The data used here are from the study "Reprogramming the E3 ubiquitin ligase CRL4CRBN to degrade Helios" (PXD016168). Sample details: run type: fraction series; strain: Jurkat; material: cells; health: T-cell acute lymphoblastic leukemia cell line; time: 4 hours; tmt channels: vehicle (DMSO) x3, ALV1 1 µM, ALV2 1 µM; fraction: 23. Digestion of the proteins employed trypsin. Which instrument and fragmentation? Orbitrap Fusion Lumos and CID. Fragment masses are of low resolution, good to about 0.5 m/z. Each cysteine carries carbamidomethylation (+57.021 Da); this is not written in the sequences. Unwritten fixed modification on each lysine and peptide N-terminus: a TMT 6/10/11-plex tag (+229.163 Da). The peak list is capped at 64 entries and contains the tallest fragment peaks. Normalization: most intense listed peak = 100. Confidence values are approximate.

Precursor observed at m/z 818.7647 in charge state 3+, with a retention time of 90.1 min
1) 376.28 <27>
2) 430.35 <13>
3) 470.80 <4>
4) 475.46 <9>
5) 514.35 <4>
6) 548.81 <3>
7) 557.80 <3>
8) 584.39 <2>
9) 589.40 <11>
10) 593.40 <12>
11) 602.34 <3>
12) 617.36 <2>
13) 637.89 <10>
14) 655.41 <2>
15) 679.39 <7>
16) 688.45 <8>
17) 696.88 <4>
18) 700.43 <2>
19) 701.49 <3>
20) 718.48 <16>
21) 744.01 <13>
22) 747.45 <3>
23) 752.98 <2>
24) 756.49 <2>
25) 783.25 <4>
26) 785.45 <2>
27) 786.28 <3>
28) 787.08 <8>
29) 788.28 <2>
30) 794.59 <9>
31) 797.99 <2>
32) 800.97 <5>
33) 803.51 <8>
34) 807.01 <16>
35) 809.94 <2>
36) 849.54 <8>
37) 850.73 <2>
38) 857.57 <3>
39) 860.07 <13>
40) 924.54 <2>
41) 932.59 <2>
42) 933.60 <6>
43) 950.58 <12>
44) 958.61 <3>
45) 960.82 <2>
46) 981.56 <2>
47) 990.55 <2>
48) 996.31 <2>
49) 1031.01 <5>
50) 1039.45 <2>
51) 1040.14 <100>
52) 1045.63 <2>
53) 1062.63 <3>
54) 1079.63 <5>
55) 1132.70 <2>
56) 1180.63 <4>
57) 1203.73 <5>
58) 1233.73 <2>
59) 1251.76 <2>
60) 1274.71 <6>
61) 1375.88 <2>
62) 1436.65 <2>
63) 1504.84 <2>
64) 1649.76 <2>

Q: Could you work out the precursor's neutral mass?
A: Mass (neutral) 2453.272 Da, computed as (m/z − 1.00728) × 3.

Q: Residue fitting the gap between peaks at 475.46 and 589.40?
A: The gap amounts to 113.94; the matching residue is asparagine (N) at residue mass 114.04.

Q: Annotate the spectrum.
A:
y1 +K 376.28
y2 +V 475.46
y3 +N 589.40
y4 +E 718.48
y5 +M 849.54
y6 +T 950.58
y7 +E 1079.63
y8 +T 1180.63
y9 +A 1251.76
b2 +TV 430.35
b4 +PG 584.39
b5 +A 655.41
b6 +T 756.49
b7 +T 857.57
b8 +T 958.61
b9 +S 1045.63
b10 +S 1132.70
b11 +A 1203.73
b11²⁺ 602.34
b12 +A 1274.71
b12²⁺ 637.89
b13 +T 1375.88
b13²⁺ 688.45
b14 +E 1504.84
b14²⁺ 752.98
b15²⁺ +T 803.51
b18²⁺ +MEN 990.55
b19²⁺ +V 1040.14
y4-NH3 701.49
y9-H2O 1233.73
b11-H2O²⁺ 593.40
b13-H2O²⁺ 679.39
b14-H2O²⁺ 744.01
b15-H2O²⁺ 794.59
b16-H2O²⁺ 860.07
b17-H2O²⁺ 924.54
b19-H2O²⁺ 1031.01
y5 iso1 850.73

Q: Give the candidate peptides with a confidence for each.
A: TVPGATTTSSAATETMENVK - firm

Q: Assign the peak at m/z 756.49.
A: The signal at m/z 756.49 corresponds to b6, namely the first 6 residues (TVPGAT), charge 1+.